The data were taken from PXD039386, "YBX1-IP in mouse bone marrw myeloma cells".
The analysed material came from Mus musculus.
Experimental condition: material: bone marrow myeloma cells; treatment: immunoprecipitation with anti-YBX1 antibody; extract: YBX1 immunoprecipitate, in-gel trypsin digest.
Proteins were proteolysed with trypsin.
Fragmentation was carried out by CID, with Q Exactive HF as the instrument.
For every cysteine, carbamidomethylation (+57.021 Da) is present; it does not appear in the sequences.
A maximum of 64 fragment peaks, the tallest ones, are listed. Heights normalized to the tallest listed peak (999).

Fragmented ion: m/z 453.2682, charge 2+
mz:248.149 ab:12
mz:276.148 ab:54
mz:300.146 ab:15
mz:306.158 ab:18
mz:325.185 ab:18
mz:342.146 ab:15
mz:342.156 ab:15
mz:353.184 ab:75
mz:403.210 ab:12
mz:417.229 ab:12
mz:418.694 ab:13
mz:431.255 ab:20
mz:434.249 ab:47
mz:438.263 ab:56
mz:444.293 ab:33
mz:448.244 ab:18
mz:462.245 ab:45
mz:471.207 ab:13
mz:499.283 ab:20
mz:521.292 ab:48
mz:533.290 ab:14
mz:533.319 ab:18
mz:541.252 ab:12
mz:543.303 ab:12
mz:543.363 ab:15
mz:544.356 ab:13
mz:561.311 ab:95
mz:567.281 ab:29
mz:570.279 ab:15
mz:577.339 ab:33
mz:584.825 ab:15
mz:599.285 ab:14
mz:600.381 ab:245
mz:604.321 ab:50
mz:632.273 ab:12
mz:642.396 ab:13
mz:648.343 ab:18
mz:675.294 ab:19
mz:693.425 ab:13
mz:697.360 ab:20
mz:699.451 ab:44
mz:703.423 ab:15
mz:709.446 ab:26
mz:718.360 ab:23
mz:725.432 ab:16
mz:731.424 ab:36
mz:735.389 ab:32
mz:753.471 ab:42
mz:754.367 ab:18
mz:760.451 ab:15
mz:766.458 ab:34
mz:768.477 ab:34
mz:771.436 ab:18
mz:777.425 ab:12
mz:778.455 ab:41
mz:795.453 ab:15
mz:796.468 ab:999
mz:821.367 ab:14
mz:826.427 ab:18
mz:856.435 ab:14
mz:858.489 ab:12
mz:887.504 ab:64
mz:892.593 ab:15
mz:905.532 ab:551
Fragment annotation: 444.293 (y4); 543.363 (y5 +V); 600.381 (y6 +G); 699.451 (y7 +V); 768.477 (y8 +S(-18.01)); 306.158 (b3 +HS(-18.01)V); 462.245 (b5 +GV); 561.311 (b6 +V); 731.424 (b8 +IG); 543.303 (b6-H2O); 434.249 (a5); 533.319 (a6); 703.423 (a8); 905.532 (parent)
Putative peptide: HS(-18.01)VGVVIGR
Estimated confidence: 0.90
Alternatives: none
Mods: dehydration on S2
Molecular formula: C40H68N14O10
Calculated mass: 904.5243 Da
Explained intensity: 36%
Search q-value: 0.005
Taxon: Mus musculus
Precursor neutral mass: 904.522 Da
Stretches of unproven order: I7-G8